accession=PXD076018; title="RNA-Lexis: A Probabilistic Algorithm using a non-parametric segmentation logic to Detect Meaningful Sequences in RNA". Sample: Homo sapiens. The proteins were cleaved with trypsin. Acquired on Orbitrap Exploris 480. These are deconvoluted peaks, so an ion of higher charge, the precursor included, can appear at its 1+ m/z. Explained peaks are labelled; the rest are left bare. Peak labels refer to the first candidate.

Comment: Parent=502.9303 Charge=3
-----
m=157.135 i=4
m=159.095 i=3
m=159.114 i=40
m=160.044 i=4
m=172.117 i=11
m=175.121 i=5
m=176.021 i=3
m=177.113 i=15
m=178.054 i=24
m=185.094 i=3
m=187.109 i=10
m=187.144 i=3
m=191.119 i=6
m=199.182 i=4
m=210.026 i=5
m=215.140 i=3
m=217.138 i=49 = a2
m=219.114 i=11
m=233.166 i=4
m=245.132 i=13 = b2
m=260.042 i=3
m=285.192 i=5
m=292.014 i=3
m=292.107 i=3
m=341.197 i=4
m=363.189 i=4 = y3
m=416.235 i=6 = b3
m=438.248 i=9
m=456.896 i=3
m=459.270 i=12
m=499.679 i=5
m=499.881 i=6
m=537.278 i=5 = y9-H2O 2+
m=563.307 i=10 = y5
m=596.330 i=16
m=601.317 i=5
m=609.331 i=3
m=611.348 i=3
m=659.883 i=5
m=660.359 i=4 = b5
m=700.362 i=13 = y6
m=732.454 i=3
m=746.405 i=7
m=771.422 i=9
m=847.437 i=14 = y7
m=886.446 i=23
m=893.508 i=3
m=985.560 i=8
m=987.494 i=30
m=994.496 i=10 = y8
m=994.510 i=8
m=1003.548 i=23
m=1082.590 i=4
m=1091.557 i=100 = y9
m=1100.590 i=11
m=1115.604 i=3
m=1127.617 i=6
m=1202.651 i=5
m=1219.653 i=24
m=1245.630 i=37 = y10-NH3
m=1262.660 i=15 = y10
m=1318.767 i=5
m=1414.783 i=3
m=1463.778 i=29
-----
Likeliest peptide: MIK[Carbamyl]PFFHSLSEK 0.85
Chemical formula: C70H107N17O18S
Precursor error: -0.7 ppm
Bond coverage: 7 of 11
Protein match: Thioredoxin (TXN, P10599)
Species: Homo sapiens
Order not fixed by the main ion series: M1-I2, S8-L9, S10-K12